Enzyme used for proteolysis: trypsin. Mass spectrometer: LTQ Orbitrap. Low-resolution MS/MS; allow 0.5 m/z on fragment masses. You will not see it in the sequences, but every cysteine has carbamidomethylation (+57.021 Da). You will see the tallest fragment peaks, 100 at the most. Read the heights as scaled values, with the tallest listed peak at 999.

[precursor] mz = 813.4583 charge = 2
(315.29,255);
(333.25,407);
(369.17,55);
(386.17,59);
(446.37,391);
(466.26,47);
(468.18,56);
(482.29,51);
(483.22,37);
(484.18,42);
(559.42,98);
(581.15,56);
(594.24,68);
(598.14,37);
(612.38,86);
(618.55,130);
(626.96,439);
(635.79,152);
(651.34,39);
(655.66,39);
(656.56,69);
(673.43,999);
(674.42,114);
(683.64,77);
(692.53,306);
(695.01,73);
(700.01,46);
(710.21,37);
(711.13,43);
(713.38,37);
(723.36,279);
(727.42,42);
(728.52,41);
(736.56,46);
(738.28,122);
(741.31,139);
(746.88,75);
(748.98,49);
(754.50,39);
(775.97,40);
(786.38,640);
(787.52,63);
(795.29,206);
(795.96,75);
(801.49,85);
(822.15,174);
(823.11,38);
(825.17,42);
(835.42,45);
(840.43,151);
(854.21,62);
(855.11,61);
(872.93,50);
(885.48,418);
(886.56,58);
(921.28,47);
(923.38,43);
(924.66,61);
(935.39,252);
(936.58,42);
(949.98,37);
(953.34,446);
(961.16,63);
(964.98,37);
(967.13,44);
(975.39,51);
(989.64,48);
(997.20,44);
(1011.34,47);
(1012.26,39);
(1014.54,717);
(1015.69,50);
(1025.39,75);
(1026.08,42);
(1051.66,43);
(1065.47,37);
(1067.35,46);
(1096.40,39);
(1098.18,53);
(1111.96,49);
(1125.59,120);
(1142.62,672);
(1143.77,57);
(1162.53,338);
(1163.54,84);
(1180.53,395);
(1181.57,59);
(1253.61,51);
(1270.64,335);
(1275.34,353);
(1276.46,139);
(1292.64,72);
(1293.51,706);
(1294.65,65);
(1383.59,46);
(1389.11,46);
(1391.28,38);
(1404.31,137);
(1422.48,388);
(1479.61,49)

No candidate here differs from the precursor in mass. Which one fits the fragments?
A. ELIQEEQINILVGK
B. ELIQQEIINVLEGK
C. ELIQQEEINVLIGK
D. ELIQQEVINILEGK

ELIQQEVINILEGK (D). Matched fragment ions of the b and y series: 9 for A, 19 for B, 13 for C and 23 for D.

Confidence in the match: confident
Matched peaks:
333.25  y3
446.37  y4
466.26  b4-18
484.18  b4
559.42  y5
594.24  b5-18
612.38  b5
635.79  y11^2+
673.43  y6
674.42  y6 isotope
692.53  y12^2+
713.38  a6
723.36  b6-18
741.31  b6
786.38  y7
787.52  y7 isotope
840.43  b7
885.48  y8
886.56  y8 isotope
935.39  b8-18
953.34  b8
1014.54  y9
1015.69  y9 isotope
1125.59  y10-17
1142.62  y10
1143.77  y10 isotope
1162.53  b10-18
1180.53  b10
1181.57  b10 isotope
1253.61  y11-17
1270.64  y11
1293.51  b11
1294.65  b11 isotope
1383.59  y12